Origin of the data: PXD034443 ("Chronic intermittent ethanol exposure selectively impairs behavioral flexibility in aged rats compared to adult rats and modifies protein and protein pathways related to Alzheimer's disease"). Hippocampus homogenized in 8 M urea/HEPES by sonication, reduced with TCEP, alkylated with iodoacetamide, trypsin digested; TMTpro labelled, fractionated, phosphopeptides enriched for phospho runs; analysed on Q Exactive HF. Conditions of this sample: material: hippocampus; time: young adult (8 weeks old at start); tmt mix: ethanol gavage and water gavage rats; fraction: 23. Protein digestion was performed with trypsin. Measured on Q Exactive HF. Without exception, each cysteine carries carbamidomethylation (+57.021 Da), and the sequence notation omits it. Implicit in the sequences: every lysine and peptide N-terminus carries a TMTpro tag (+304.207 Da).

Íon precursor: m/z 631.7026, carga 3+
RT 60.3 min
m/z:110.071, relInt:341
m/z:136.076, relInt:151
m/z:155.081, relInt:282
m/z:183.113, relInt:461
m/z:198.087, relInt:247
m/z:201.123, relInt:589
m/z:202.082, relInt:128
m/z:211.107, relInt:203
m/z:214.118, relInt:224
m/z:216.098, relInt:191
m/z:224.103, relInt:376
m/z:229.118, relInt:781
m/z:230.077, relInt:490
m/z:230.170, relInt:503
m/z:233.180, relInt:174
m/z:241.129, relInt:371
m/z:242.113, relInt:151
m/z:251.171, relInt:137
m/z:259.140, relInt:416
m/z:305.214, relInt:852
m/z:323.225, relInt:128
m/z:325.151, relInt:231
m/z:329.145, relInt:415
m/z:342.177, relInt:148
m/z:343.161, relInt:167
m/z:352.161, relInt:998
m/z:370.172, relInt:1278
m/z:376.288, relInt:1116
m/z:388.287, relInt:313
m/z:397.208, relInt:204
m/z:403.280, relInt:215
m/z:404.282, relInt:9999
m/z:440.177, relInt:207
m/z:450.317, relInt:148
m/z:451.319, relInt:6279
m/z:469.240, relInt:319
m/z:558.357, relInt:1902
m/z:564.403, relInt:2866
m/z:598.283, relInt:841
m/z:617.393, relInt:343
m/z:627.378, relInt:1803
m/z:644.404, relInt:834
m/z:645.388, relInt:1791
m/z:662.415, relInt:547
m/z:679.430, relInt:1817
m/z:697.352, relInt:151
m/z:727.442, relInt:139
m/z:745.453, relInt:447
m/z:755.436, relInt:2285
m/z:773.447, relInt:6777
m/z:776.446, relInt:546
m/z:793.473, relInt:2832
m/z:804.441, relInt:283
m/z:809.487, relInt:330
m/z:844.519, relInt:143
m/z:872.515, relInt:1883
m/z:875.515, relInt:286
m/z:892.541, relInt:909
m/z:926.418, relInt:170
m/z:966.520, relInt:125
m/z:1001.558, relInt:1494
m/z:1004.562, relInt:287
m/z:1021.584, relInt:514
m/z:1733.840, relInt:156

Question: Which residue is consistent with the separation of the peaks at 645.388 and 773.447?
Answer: The gap is 128.059, which matches glutamine (Q), residue mass 128.059.

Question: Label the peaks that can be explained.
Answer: y1 (451.319) | y2 (564.403) | y3 (679.430) | y4 (793.473) | y5 (892.541) | y6 (1021.584) | b1 (404.282) | b3 (558.357) | b4 (645.388) | b5 (773.447) | b6 (872.515) | b7 (1001.558) | y4-NH3 (776.446) | y5-NH3 (875.515) | y6-NH3 (1004.562) | b4-H2O (627.378) | b5-H2O (755.436) | a1 (376.288) | a4 (617.393) | a5 (745.453) | a6 (844.519) | int PG (155.081) | int SQ-H2O (198.087) | int VE-CO (201.123) | int ND-CO (202.082) | int VE-H2O (211.107) | int VN (214.118) | int SQ (216.098) | int PGS-H2O (224.103) | int VE (229.118) | int ND (230.077) | int PGS (242.113) | int EVN-H2O (325.151) | int VND (329.145) | int EVN (343.161) | int PGSQ (370.172) | int PGSQV (469.240) | int PGSQVE (598.283) | cleaved tag (305.214)

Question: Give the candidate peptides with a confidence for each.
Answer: VPGSQVEVNDIK, 0.99